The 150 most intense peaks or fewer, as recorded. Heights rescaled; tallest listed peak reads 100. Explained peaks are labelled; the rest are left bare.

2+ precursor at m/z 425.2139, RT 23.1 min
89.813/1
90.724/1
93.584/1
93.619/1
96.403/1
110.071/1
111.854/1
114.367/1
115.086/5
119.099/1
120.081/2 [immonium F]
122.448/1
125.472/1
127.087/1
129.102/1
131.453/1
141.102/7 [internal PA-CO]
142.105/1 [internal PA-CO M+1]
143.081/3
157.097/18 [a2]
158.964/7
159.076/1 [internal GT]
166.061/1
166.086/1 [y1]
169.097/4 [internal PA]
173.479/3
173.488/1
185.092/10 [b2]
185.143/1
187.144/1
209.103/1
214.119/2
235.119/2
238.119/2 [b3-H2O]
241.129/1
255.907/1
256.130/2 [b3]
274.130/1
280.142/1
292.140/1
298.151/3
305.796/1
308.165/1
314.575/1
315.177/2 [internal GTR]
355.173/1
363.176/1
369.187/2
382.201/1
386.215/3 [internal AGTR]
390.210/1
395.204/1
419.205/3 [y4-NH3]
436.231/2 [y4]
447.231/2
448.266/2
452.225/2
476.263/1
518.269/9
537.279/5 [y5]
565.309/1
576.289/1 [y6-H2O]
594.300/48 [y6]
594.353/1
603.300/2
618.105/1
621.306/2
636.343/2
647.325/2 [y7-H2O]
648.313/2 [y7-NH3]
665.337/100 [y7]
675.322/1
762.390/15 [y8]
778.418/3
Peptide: SPAGTRGGF, secure, 99%
Calculated monoisotopic mass: 848.4141 Da
Matched intensity: 74%
Backbone bonds with an ion: 6 of 8
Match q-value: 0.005
Source protein: Junctophilin-1 (JPH1, Q9HDC5)
Taxon: Homo sapiens
Neutral mass: 848.413 Da
Order not fixed by the main ion series: R6-G8

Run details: The sample under study is from Homo sapiens. Conditions of this sample: run type: fraction series; strain: SK-N-MC expressing HLA-A*02:01; material: cells; health: Ewing sarcoma; treatment: untreated; extract: HLA class I peptides (bb7.2 immunoprecipitation); fraction: 9. These peptides were analyzed without prior protease digestion. Tandem mass spectra were obtained on Orbitrap Fusion.